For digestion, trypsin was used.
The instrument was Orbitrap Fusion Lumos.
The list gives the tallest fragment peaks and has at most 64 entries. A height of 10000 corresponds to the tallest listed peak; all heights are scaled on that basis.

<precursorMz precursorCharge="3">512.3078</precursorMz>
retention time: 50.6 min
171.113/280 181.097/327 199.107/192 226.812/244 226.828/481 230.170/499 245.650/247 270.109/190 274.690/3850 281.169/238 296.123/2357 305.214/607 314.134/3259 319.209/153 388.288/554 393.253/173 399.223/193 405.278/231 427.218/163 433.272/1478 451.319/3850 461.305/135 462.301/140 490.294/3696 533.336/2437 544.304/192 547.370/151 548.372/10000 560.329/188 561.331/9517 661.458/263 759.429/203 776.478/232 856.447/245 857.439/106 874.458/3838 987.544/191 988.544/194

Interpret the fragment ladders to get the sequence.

From precursor m/z 512.3078 and charge 3+, the neutral mass comes to 1533.902 Da.

The y series is read from the C-terminus and starts from water plus a proton (19.018):
y1 451.319: +432.301 = K(+304.21)
y2 548.372: +97.053 = P
y3 661.458: +113.086 = L/I
y4 776.478: +115.020 = D
Whole peptide (MH+) minus the last y ion: 758.43 = an unread stretch

b series read N-terminus first; origin at a proton (1.007):
b1 433.272: +432.265 = Q with the terminal +304.21
b2 490.294: +57.022 = G
b3 561.331: +71.037 = A
b5 759.429: +198.098 = possibly P + T
b6 874.458: +115.029 = D
b7 987.544: +113.086 = L/I
Delta (MH+ - H2O - last b): 529.35 = possibly K(+304.21) + P

Sequence with mass gaps: (tmtpro)-QGA<198.098>DLPK(tmtpro). Each L may be isoleucine.

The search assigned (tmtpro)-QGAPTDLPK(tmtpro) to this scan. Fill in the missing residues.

198.098 Da is PT, whose residues add up to 198.100.
Whole peptide: calculated 1533.901 Da, measured 1533.902.

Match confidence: 0.99
What each peak is:
- y(2), 548.372
- b(3), 561.331
- y(2)^2, 274.690
- y(1), 451.319
- b(6), 874.458
- b(2), 490.294
- PTD internal, 314.134
- a(3), 533.336
- PTD-18 internal, 296.123
- b(1), 433.272
- whole tag, 305.214
- PT-18 internal, 181.097
- PT-28 internal, 171.113
- y(3), 661.458
- b(6)-18, 856.447
- y(4), 776.478
- a(1), 405.278
- b(5), 759.429
- b(7) isotope, 988.544
- b(3)-17, 544.304
- PT internal, 199.107
- b(7), 987.544
- PTDL internal, 427.218
- a(2), 462.301
- b(6)-17, 857.439